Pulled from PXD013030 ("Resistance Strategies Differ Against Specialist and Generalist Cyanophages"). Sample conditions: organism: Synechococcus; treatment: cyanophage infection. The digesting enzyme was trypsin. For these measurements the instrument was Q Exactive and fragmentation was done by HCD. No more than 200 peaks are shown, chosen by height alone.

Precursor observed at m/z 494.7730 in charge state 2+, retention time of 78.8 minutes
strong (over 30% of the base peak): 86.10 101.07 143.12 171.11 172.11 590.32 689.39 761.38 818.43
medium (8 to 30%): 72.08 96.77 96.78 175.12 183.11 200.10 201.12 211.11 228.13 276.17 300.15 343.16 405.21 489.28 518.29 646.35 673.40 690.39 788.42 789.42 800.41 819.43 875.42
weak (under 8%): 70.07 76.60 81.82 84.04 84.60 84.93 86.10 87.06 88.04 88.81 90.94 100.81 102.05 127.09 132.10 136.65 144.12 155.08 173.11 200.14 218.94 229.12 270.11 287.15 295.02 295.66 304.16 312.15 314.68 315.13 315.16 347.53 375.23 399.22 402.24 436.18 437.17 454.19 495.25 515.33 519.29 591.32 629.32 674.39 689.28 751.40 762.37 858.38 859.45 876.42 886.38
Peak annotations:
y1	175.12
y2	276.17
y3	375.23
y4	489.28
y5	590.32
y5(2+)	295.66
y6	689.39
y7	818.43
b2	171.11
b3	300.15
b4	399.22
y5-NH3(2+)	287.15
y7-H2O	800.41
a2	143.12
int(VT-H2O)	183.11
int(VT)	201.12
int(VE-H2O)	211.11
int(VE)	229.12
int(VTN)	315.16
imm(V)	72.08
imm(E-H2O)	84.04
imm(N)	87.06
imm(E)	102.05
a2+i	144.12
y5+i	591.32
y6+i	690.39
y7+i	819.43
Peptide: AVEVTNVTR (confidence 0.99)
Modifications: none
Elemental formula: C41H73N13O15
Monoisotopic mass: 987.5349 Da
Explained intensity: 52%
Cleavages seen: 7 of 8
Stretches of unproven order: A1-V2
Probable second peptide in the scan: LNDQLTER [z=2] - b2 228.13, y2 304.16, b3 343.16, y3 405.21, y4 518.29, y5 646.35, y6 761.38